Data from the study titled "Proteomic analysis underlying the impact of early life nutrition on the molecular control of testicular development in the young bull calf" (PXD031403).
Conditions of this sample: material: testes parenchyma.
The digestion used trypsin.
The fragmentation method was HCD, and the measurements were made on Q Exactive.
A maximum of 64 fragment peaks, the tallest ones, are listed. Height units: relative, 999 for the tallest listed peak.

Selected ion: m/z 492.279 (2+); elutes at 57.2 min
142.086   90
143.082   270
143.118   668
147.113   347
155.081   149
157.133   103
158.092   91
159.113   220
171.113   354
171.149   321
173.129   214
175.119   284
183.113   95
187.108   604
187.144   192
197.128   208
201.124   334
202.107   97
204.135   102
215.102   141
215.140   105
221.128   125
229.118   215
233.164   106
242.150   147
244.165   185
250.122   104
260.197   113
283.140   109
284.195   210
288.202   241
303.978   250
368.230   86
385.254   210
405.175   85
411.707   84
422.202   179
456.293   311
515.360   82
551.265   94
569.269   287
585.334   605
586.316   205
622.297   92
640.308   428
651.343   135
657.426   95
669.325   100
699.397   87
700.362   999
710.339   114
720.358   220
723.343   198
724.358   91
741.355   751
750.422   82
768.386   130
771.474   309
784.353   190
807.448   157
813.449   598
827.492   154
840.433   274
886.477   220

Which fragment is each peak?
143.118: a2; 158.092: y1-NH3; 171.113: b2; 175.119: y1; 284.195: b3; 288.202: y2; 368.230: y3-NH3; 385.254: y3; 456.293: y4; 585.334: y5; 700.362: y6; 813.449: y7

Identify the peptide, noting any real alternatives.
* GIIDEAPLR: 99%

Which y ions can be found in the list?
y1, y2, y3, y4, y5, y6 and y7.

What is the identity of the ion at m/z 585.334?
The signal at m/z 585.334 is annotated y5: the last 5 residues (EAPLR), charge 1+.